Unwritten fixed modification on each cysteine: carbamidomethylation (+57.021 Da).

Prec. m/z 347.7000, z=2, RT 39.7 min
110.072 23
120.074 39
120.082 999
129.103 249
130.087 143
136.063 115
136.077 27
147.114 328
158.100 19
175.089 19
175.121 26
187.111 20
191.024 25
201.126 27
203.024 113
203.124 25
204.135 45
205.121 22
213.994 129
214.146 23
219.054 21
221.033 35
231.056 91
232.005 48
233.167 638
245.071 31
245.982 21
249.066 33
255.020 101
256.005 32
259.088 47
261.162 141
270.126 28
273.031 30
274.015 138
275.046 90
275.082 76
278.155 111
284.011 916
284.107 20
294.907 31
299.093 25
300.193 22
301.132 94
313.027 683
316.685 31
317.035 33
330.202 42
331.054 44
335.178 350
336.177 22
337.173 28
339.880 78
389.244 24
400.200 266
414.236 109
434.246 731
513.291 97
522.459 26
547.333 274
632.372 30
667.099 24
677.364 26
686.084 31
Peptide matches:
1) FLVGMK [90%]
Chemical formula: C33H55N7O7S
Calculated mass: 693.3884 Da
Organism: Homo sapiens
Fragment assignments: 120.082 (imm. F) | 129.103 (y(1)-H2O) | 130.087 (y(1)-NH3) | 147.114 (y(1)) | 233.167 (a(2)) | 261.162 (b(2)) | 278.155 (y(2)) | 335.178 (y(3)) | 434.246 (y(4)) | 547.333 (y(5))

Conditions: Species of origin: Homo sapiens. Protein digestion was performed with trypsin. The fragments were produced by HCD.